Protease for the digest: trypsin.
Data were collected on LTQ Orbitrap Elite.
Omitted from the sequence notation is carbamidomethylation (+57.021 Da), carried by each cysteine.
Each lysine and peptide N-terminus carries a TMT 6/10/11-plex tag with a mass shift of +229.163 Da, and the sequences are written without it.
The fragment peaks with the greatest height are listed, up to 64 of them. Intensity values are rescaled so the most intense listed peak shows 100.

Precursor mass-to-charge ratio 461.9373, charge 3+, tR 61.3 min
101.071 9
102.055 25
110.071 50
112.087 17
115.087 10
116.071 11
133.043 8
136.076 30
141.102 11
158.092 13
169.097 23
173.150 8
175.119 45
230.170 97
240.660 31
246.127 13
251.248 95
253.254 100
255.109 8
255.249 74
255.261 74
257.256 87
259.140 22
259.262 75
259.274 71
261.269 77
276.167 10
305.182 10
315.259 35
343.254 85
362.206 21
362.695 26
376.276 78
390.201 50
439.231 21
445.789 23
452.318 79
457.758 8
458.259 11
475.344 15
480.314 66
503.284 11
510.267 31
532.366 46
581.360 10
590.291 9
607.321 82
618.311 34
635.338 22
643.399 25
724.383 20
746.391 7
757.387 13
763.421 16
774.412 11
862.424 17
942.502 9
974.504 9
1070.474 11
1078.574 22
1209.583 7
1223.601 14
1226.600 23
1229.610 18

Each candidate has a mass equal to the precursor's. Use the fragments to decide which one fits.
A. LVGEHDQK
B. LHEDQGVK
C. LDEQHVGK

B

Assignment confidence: near certain, 99%
What each peak is: {"y1": 376.276, "y2": 475.344, "y3": 532.366, "b1": 343.254, "b2": 480.314, "b2 2+": 240.660, "b3 2+": 305.182, "b4": 724.383, "b4 2+": 362.695, "y4-NH3": 643.399, "a1": 315.259, "a2": 452.318, "a3": 581.360, "immonium Q": 101.071, "immonium E": 102.055, "immonium H": 110.071, "whole tag": 230.170}
Probable co-eluting peptide: CLDRPAYTR/3 at m/z 460.91, with y1 175.119, y2 276.167, y3 439.231, b2 503.284, y4 510.267, y5 607.321, b3 618.311, y6 763.421, b4 774.412, b6 942.502